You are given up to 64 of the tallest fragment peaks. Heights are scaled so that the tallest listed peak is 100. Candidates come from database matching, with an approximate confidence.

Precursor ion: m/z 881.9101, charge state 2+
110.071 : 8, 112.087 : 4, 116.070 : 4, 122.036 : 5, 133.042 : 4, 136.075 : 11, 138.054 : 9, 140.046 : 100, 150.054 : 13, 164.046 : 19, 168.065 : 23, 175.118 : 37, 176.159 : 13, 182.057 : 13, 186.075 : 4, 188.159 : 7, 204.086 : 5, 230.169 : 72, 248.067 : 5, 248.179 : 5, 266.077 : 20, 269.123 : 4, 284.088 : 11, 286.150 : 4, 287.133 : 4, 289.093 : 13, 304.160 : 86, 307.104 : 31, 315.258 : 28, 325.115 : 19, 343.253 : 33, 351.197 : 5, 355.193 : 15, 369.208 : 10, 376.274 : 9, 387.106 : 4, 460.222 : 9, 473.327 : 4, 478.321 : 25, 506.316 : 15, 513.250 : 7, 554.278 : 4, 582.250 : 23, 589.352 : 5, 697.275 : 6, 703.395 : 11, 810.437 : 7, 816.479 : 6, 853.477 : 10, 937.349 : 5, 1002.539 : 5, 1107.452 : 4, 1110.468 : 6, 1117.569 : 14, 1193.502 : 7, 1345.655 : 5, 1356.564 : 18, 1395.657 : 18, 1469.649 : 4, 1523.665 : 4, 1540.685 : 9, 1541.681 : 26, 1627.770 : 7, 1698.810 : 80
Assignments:
175.12,y1 +R
304.16,y2 +E
582.25,y4 +YD
697.28,y5 +D
1110.47,y9
343.25,b1 +(tmt)-I
506.32,b2 +Y
286.15,y2-H2O
287.13,y2-NH3
1193.50,y10-CH4SO
1356.56,y11-CH4SO
589.35,b3-CH4SO
703.40,b4-CH4SO
816.48,b5-CH4SO
1002.54,b7-CH4SO
1117.57,b8-CH4SO
1395.66,b10-CH4SO
315.26,a1
478.32,a2
112.09,immonium R-NH3
136.08,immonium Y
230.17,cleaved tag
Leading candidate: (tmt)-IYM(ox)NLGEDYDER (prob. 99%)
Modifications: a TMT 6/10/11-plex tag on the N-terminus and oxidation on M3 | Error: -1.5 ppm | Share of listed intensity explained: 44% | Cleavages seen: 7 of 11 | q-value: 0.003 | Protein match: Prohibitin (NEMVEDRAFT_v1g177481, A7RG85) | Residues: 106-117

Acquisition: Species sampled: Nematostella vectensis. Sample details: material: decellularized mesoglea (extracellular matrix). Digestion of the proteins employed trypsin. Which instrument? Q Exactive.